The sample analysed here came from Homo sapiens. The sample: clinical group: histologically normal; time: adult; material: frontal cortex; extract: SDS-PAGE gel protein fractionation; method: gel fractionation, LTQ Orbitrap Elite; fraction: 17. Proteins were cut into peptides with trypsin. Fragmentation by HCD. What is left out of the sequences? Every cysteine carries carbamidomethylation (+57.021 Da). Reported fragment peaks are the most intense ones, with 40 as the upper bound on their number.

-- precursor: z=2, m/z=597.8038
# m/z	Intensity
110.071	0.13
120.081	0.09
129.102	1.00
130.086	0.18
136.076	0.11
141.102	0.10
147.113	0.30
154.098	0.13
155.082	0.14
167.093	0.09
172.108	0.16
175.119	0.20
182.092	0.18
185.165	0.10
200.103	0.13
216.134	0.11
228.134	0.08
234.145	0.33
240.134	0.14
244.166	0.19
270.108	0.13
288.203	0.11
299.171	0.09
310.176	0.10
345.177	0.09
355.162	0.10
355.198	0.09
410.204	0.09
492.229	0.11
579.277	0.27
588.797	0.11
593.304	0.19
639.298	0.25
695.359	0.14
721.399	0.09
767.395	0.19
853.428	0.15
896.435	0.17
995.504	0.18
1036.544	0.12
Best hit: QAVEKFEESK
P(correct): 99%
Modifications: none; Formula: C52H83N13O19; Explained intensity: 56%; Backbone bonds with an ion: 7 of 9; Taxon: Homo sapiens; Residues whose order the peaks leave open: Q1-A2
Fragment ions: 147.11 = y1, 234.15 = y2, 492.23 = y4, 639.30 = y5, 767.40 = y6, 896.44 = y7, 995.50 = y8, 200.10 = b2, 299.17 = b3, 129.10 = y1-H2O, 130.09 = y1-NH3, 216.13 = y2-H2O, 345.18 = y3-H2O, 182.09 = b2-H2O, 410.20 = b4-H2O, 172.11 = a2, 588.80 = precursor-H2O²⁺, 120.08 = immonium F